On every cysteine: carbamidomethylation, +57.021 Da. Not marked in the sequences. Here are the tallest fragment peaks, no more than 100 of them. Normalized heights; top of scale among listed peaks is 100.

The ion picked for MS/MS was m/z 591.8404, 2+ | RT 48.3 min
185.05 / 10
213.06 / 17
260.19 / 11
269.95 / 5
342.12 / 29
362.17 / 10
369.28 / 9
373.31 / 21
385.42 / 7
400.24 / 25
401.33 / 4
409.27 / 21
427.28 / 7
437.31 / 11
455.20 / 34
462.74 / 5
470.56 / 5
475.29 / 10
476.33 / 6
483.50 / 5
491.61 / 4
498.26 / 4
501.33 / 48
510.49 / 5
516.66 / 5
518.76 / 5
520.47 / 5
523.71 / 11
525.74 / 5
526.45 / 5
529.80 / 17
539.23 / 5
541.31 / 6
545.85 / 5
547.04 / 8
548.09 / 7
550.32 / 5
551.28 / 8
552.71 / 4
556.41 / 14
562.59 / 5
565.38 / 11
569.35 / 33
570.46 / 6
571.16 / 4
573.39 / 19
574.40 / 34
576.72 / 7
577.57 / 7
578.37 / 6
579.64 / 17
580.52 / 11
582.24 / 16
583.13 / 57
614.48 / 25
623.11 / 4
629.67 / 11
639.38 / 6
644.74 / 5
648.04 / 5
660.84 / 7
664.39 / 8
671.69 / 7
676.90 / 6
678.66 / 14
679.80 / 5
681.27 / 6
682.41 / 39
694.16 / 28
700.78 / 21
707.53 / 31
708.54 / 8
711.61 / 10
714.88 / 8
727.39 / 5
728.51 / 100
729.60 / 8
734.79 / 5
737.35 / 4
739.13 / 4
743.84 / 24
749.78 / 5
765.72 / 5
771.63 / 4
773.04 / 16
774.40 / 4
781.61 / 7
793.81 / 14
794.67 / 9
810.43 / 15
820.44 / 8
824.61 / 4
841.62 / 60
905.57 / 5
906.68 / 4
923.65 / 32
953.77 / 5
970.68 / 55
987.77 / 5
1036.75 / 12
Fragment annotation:
- 260.19: y2 +LK
- 373.31: y3 +I
- 501.33: y4 +Q
- 614.48: y5 +L
- 728.51: y6 +N
- 841.62: y7 +L
- 970.68: y8 +E
- 213.06: b2 +(+26.02)-AD
- 342.12: b3 +E
- 455.20: b4 +L
- 569.35: b5 +N
- 682.41: b6 +L
- 810.43: b7 +Q
- 923.65: b8 +I
- 1036.75: b9 +L
- 824.61: y7-NH3
- 437.31: b4-H2O
- 551.28: b5-H2O
- 664.39: b6-H2O
- 905.57: b8-H2O
- 185.05: a2
- 427.28: a4
- 541.31: a5
- 583.13: precursor-H2O^2
- 570.46: b5 isotope
- 729.60: y6 isotope
Assignment: (+26.02)-ADELNLQILK [moderate]
Precursor neutral mass: 1181.666 Da

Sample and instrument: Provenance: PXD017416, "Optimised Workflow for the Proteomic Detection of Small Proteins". Derived from Bacillus subtilis subsp. subtilis str. 168. Experimental condition: strain: 168 trp+; material: cells (intracellular proteins); extract: Lys-C digest; method: LTQ Orbitrap Elite, CID. For these spectra the fragmentation method was CID. Fragment masses are of low resolution, good to about 0.5 m/z.